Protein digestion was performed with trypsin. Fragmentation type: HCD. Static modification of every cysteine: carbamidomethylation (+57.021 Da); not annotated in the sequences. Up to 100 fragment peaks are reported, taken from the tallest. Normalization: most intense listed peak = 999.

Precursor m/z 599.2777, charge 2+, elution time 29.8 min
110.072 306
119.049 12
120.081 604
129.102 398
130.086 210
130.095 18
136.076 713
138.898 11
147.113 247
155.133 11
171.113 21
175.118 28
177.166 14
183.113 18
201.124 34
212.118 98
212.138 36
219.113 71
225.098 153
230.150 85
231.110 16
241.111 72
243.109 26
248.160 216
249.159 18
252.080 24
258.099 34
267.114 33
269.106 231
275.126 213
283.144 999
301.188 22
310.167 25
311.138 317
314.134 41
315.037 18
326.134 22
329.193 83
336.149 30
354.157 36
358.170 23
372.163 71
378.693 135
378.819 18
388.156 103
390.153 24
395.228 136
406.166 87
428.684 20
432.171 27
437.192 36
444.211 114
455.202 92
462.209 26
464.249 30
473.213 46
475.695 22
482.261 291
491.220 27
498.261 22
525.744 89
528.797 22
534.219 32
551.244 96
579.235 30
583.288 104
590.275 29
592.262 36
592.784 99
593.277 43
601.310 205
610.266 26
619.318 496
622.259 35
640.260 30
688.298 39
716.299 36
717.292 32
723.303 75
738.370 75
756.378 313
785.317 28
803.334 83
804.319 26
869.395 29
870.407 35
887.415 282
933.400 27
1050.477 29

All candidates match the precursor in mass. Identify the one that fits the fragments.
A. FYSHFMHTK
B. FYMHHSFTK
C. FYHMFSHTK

B

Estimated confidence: 0.99
Identified fragments:
y1 +K: 147.113
y2 +T: 248.160
y3 +F: 395.228
y4 +S: 482.261
y5 +H: 619.318
y5++: 310.167
y6 +H: 756.378
y6++: 378.693
y7 +M: 887.415
y7++: 444.211
y8 +Y: 1050.477
y8++: 525.744
b2 +FY: 311.138
b4 +MH: 579.235
b5 +H: 716.299
b6 +S: 803.334
b7++ +F: 475.695
y1-H2O: 129.102
y1-NH3: 130.086
y2-H2O: 230.150
y4-H2O: 464.249
y5-H2O: 601.310
y6-H2O: 738.370
y7-H2O: 869.395
b6-H2O: 785.317
a2: 283.144
a4: 551.244
a5: 688.298
precursor-H2O++: 590.275
internal HS: 225.098
internal MH-CO: 241.111
internal MH: 269.106
internal HH: 275.126
internal HSF-H2O: 354.157
internal HSF: 372.163
internal MHH: 406.166
internal YMH: 432.171
internal HSFT: 473.213
immonium H: 110.072
immonium F: 120.081
immonium Y: 136.076